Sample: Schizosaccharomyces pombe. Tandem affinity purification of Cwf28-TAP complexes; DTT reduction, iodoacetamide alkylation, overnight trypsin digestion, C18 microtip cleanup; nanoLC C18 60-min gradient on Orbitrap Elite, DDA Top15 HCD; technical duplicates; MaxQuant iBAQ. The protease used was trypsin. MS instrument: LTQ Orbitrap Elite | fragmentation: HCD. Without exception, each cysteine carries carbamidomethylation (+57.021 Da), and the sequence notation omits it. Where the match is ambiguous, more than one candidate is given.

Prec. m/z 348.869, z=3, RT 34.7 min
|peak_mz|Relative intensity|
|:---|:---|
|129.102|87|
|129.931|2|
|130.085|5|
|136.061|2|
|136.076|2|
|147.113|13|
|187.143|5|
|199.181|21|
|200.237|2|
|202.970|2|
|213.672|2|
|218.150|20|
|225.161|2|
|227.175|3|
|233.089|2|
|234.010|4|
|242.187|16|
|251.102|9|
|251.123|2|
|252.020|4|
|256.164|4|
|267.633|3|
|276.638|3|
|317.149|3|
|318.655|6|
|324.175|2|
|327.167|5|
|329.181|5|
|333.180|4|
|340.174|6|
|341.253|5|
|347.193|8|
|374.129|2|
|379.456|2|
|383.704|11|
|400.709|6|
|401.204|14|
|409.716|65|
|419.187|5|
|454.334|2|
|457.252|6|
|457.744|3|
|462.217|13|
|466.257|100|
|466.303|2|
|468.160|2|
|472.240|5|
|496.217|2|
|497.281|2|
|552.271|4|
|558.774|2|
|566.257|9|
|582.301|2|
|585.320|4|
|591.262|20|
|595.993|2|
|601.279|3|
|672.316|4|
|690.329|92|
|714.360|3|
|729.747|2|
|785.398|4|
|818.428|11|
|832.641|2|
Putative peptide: LLKVEDEAK
Estimated probability: 99%
Next best: -
Chemical formula: C46H81N11O16 | Monoisotopic mass: 1043.5863 Da | Matched intensity: 79% | Cleavages seen: 8 of 8 | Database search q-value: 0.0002 | Species: Schizosaccharomyces pombe | Observed mass: 1043.585 Da
Fragment assignments: 147.113 -> y1, 218.150 -> y2, 347.193 -> y3, 462.217 -> y4, 591.262 -> y5, 690.329 -> y6, 818.428 -> y7, 409.716 -> y7(2+), 466.257 -> y8(2+), 227.175 -> b2, 454.334 -> b4, 129.102 -> y1-H2O, 130.085 -> y1-NH3, 329.181 -> y3-H2O, 672.316 -> y6-H2O, 400.709 -> y7-H2O(2+), 401.204 -> y7-NH3(2+), 457.252 -> y8-H2O(2+), 457.744 -> y8-NH3(2+), 199.181 -> a2, 242.187 -> int LK, 341.253 -> int LKV, 472.240 -> int KVED